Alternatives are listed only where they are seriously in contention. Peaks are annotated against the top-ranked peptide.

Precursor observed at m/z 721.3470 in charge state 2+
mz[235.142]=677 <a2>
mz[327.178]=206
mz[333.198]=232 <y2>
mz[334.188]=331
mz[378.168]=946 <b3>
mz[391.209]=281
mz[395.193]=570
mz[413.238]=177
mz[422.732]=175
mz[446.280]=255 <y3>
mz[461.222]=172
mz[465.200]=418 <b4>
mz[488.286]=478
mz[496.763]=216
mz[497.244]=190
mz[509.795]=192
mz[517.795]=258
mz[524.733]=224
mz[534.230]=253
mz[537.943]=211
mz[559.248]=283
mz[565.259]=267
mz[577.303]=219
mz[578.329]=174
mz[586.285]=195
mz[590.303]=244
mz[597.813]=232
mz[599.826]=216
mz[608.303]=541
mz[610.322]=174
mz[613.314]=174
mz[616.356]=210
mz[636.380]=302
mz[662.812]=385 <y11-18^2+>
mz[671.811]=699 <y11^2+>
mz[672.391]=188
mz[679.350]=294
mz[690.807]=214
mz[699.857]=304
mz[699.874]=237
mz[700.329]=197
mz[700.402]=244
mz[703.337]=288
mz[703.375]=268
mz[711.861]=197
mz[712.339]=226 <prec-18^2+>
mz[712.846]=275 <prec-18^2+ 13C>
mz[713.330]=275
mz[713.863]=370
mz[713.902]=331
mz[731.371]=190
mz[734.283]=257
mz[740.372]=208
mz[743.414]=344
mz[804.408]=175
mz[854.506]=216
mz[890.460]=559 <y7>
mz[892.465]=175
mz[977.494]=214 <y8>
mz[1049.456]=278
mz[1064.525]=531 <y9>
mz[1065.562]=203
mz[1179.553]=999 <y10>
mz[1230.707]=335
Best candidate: VYDSSSDELIWK
Conf.: near certain
Also possible: n/a
Mods: none
Chemical formula: C65H96N14O23
Precursor error: +1.5 ppm
Bond coverage: 7 of 11
Precursor neutral mass: 1440.679 Da

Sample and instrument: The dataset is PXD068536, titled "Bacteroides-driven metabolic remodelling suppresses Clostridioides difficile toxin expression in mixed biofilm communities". Sample from Phocaeicola dorei CL02T00C15. Sample details: strain: CL02T00C15; medium: SAB+ broth. The sample was digested using trypsin. MS/MS acquired on timsTOF Pro.